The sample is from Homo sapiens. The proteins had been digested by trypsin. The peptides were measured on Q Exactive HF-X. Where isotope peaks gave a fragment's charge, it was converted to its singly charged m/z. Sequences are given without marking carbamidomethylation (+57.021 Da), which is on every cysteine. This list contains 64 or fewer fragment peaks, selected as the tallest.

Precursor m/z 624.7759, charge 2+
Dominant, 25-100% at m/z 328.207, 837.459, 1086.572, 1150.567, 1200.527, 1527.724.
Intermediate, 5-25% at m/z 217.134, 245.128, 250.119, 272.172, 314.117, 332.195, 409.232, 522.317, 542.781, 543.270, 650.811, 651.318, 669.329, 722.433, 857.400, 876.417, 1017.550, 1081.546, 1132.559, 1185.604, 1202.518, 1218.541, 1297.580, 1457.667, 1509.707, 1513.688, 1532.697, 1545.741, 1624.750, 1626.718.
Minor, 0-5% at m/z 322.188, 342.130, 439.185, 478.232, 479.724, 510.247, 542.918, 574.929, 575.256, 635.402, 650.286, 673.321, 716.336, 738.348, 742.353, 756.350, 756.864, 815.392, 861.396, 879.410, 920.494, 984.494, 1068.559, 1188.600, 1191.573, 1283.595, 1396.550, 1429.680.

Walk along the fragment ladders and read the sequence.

Neutral precursor mass: 1247.537 Da, from m/z 624.7759 at charge 2+.

y ions: C-terminus first, starting mass water plus a proton (19.018):
y2 272.172: +253.154 = a gap, perhaps P + R
y3 409.232: +137.060 = H
y4 522.317: +113.085 = L/I
y5 635.402: +113.085 = L/I
y6 722.433: +87.031 = S
y7 837.459: +115.026 = D
y8 984.494: +147.035 = M(+15.99)
y9 1081.546: +97.052 = P
Gap from the last y ion to MH+: 167.00 = S(+79.97)

Partial sequence: S[Phospho]PM[Oxidation]DSLLH[253.154]. I and L are not distinguished.

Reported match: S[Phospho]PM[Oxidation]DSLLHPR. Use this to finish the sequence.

253.154 = PR (calculated 253.154)
The whole peptide comes to 1247.537 Da, against 1247.537 measured.

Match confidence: 99%
Marked peaks:
ion	m/z
y2 +PR	272.17
y3 +H	409.23
y4 +L	522.32
y5 +L	635.40
y6 +S	722.43
y7 +D	837.46
y8 +M[Oxidation]	984.49
y9 +P	1081.55
y8-CH4SO	920.49
y9-CH4SO	1017.55
b3-H3PO4	314.12
b7-H3PO4	742.35
b8-H3PO4	879.41